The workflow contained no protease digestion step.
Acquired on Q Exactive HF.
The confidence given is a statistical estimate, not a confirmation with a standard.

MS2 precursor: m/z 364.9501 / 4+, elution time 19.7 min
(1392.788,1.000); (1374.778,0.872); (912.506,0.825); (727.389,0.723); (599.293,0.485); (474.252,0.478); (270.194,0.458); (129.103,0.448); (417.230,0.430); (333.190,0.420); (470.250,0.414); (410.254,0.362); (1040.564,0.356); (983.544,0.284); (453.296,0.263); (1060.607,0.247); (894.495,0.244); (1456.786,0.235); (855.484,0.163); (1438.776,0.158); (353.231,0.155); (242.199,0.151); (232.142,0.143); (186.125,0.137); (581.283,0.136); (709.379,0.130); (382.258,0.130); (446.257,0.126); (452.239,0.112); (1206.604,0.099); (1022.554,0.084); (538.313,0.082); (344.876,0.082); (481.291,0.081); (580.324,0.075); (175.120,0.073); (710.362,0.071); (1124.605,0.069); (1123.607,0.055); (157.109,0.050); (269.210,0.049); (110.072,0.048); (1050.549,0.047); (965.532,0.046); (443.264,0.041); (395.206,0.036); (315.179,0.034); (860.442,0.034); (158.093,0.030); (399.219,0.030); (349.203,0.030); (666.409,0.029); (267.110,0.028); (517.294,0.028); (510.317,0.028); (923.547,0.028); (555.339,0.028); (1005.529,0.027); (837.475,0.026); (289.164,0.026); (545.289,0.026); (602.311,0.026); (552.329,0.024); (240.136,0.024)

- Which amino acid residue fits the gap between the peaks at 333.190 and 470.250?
  With a residue mass of 137.059, histidine (H) matches the gap of 137.060.

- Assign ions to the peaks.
  175.120 [y1 +R] | 232.142 [y2 +G] | 333.190 [y3 +T] | 470.250 [y4 +H] | 599.293 [y5 +E] | 727.389 [y6 +K] | 855.484 [y7 +K] | 912.506 [y8 +G] | 983.544 [y9 +A] | 1040.564 [y10 +G] | 270.194 [b2 +RL] | 417.230 [b3 +M(ox)] | 474.252 [b4 +G] | 545.289 [b5 +A] | 602.311 [b6 +G] | 1124.605 [b10] | 157.109 [y1-H2O] | 158.093 [y1-NH3] | 315.179 [y3-H2O] | 452.239 [y4-H2O] | 581.283 [y5-H2O] | 709.379 [y6-H2O] | 710.362 [y6-NH3] | 837.475 [y7-H2O] | 894.495 [y8-H2O] | 965.532 [y9-H2O] | 1022.554 [y10-H2O] | 1123.607 [y11-CH4SO] | 353.231 [b3-CH4SO] | 399.219 [b3-H2O] | 410.254 [b4-CH4SO] | 481.291 [b5-CH4SO] | 538.313 [b6-CH4SO] | 666.409 [b7-CH4SO] | 923.547 [b9-CH4SO] | 1060.607 [b10-CH4SO] | 242.199 [a2] | 446.257 [a4] | 517.294 [a5] | 1456.786 [p] | 186.125 [internal GK] | 267.110 [internal EH] | 395.206 [internal KEH] | 443.264 [internal GKKE] | 110.072 [Imm-H]

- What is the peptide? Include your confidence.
  RLM(ox)GAGKKEHTGR (0.99)

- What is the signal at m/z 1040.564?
  The peak at m/z 1040.564 is the ion y10, which here means the last 10 residues (GAGKKEHTGR), charge 1+.